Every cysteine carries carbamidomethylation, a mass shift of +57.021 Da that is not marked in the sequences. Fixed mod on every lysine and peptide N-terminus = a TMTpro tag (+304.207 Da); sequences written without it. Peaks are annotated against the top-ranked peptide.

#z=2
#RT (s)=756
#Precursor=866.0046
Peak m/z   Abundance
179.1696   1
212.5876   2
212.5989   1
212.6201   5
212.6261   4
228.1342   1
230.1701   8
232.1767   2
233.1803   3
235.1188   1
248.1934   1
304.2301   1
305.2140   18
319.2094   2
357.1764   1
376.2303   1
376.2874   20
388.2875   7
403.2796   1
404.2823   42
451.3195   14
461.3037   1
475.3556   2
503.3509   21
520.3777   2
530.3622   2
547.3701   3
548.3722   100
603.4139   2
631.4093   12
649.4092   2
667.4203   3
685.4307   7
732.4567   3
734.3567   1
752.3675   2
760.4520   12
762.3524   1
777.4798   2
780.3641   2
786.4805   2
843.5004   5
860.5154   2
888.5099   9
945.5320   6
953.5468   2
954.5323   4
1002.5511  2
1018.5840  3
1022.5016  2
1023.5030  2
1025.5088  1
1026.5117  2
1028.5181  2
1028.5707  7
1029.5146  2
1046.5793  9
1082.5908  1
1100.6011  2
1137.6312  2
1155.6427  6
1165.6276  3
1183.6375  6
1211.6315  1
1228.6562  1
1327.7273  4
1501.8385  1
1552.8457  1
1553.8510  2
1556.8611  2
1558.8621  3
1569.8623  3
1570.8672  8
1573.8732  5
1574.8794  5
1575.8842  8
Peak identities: 451.3195 -> y1 | 548.3722 -> y2 | 685.4307 -> y3 | 786.4805 -> y4 | 843.5004 -> y5 | 1100.6011 -> y7 | 1228.6562 -> y8 | 1327.7273 -> y9 | 404.2823 -> b1 | 503.3509 -> b2 | 631.4093 -> b3 | 760.4520 -> b4 | 888.5099 -> b5 | 945.5320 -> b6 | 1046.5793 -> b7 | 1183.6375 -> b8 | 530.3622 -> y2-H2O | 667.4203 -> y3-H2O | 953.5468 -> y6-H2O | 954.5323 -> y6-NH3 | 1082.5908 -> y7-H2O | 1211.6315 -> y8-NH3 | 1028.5707 -> b7-H2O | 1165.6276 -> b8-H2O | 376.2874 -> a1 | 475.3556 -> a2 | 603.4139 -> a3 | 732.4567 -> a4 | 860.5154 -> a5 | 1018.5840 -> a7 | 1155.6427 -> a8 | 228.1342 -> VQ internal | 235.1188 -> HP internal | 357.1764 -> VQE internal | 305.2140 -> intact tag
Top hit: VVQEQGTHPK
Assignment confidence: very high, 99%
Modifications: only the fixed ones
Formula: C64[13C]14H129N17[15N]4O22
Monoisotopic mass: 1729.9972 Da
Precursor error: -1.5 ppm
Matched intensity: 76%
Backbone bonds with an ion: 9 of 9
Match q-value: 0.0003
Organism: Rattus norvegicus
Neutral mass: 1729.995 Da

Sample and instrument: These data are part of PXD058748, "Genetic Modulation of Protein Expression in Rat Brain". Sample: Rattus norvegicus. Experimental condition: material: whole brain. Cleaved with trypsin. MS instrument: Orbitrap Fusion | fragmentation: HCD.